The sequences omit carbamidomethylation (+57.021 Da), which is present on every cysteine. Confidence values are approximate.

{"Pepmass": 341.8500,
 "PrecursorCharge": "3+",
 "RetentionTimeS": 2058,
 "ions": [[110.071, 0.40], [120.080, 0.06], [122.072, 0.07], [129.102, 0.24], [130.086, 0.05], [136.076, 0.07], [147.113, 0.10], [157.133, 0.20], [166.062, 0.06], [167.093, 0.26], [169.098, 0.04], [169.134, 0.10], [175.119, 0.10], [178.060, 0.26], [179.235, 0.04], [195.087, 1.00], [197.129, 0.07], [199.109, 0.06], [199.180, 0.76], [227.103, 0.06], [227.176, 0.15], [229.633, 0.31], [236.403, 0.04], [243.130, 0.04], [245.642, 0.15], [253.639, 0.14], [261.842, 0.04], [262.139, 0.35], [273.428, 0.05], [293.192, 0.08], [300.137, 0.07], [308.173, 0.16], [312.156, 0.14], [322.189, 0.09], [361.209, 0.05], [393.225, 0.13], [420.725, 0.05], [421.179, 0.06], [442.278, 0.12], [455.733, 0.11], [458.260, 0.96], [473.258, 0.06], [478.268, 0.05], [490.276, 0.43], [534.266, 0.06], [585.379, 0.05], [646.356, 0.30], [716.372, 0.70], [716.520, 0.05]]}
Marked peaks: imm H at 110.071, imm F at 120.080, y1 at 175.119, y4++ at 245.642, b3 at 308.173, y2 at 322.189, y3 at 393.225, y8++ at 455.733, y4-NH3 at 473.258, y4 at 490.276, b5 at 534.266, y6 at 716.372
Proposed sequence: IGHPEPAFR (very high, 99%)
Formula: C47H70N14O12
Matched intensity: 27%
Bonds covered: 6 of 8
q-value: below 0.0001
From protein: Mitochondrial intermediate peptidase (Mipep, G3H8R2)
Organism: Cricetulus griseus
Observed mass: 1022.528 Da

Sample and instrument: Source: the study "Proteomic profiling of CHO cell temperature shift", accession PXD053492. In terms of species, the sample is from Cricetulus griseus. Experimental condition: strain: CHO-K1 (monoclonal antibody producing); material: cells; medium: SFM-II; treatment: 37 °C (no shift). Peptides were produced with trypsin as the protease. Mass spectrometer: Orbitrap Eclipse. Fragmentation method: HCD.